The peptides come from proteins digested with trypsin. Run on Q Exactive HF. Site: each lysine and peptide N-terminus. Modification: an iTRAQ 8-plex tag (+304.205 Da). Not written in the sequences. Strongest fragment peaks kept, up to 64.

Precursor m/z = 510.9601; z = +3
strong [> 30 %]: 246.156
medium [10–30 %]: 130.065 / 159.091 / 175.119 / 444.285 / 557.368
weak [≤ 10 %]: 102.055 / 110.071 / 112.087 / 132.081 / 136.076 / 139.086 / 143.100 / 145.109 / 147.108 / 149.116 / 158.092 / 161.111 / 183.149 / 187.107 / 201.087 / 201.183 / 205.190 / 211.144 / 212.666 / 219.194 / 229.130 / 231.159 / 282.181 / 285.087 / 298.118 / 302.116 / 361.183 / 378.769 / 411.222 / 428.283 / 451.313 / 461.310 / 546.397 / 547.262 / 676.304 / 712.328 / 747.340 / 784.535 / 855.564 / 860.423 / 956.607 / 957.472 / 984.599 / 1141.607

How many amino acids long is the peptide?
Number of residues: 10.

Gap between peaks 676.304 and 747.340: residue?
The spacing comes out at 71.036. That corresponds to alanine (A), residue mass 71.037.

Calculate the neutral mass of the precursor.
1529.858 Da [(m/z − 1.00728) × 3].

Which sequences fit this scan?
RIPLAEWDAR (confident)

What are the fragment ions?
175.119 → y1
246.156 → y2
361.183 → y3
547.262 → y4
676.304 → y5
747.340 → y6
860.423 → y7
957.472 → y8
461.310 → b1
231.159 → b1++
784.535 → b4
855.564 → b5
428.283 → b5++
984.599 → b6
158.092 → y1-NH3
229.130 → y2-NH3
557.368 → b2-NH3
546.397 → a2
183.149 → int. IP-CO
201.087 → int. AE
211.144 → int. IP
282.181 → int. PLA
411.222 → int. PLAE
712.328 → int. PLAEWD
102.055 → immonium E
112.087 → immonium R-NH3
159.091 → immonium W

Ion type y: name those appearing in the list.
y1, y2, y3, y4, y5, y6, y7 and y8.

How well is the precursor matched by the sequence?
The theoretical m/z is 510.9613, which gives an error of -2.4 ppm.

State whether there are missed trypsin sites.
1 skipped, after R1.

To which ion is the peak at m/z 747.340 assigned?
m/z 747.340 = y6; the last 6 residues (AEWDAR), charge 1+.